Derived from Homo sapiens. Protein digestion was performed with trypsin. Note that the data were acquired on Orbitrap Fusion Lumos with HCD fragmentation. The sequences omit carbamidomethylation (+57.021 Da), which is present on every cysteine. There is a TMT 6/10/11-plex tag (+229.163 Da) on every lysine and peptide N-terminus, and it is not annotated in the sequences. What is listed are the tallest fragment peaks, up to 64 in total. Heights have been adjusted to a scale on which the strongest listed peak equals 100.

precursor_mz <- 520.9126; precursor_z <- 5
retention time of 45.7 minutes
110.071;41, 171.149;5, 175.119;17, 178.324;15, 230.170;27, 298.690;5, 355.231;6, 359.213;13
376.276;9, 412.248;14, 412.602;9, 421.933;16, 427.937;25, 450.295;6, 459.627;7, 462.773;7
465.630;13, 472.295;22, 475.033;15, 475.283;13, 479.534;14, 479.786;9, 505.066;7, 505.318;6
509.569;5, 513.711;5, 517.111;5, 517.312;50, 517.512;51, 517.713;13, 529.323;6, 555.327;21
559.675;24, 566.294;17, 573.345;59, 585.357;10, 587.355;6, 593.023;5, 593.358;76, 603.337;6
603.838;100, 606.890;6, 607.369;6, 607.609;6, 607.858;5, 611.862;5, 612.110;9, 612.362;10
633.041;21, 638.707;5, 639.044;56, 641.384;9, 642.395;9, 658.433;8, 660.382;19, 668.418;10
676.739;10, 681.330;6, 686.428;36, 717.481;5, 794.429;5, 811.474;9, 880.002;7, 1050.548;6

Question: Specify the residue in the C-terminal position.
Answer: R, arginine.

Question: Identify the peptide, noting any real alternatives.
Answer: EITIHTKLPAKDVYER (99%)

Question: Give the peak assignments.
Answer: 110.071 -> imm. H | 175.119 -> y1 | 230.170 -> intact tag | 359.213 -> b1 | 412.248 -> b5 2+ | 427.937 -> b7 3+ | 462.773 -> b6 2+ | 465.630 -> b8 3+ | 472.295 -> b2 | 517.312 -> prec-H2O 5+ | 517.512 -> prec-NH3 5+ | 517.713 -> prec-NH3 5+ isotope | 559.675 -> y10 3+ | 566.294 -> y4 | 573.345 -> b3 | 593.358 -> y11 3+ | 603.838 -> y8 2+ | 639.044 -> y12 3+ | 641.384 -> int. PAKD | 658.433 -> a4 | 660.382 -> y9 2+ | 668.418 -> b4-H2O | 676.739 -> y13 3+ | 686.428 -> b4

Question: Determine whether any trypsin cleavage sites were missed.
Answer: The enzyme failed to cut after K7 and K11, giving a count of 2.

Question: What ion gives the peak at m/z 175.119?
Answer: At m/z 175.119: y1, corresponding to the last residue (R), charge 1+.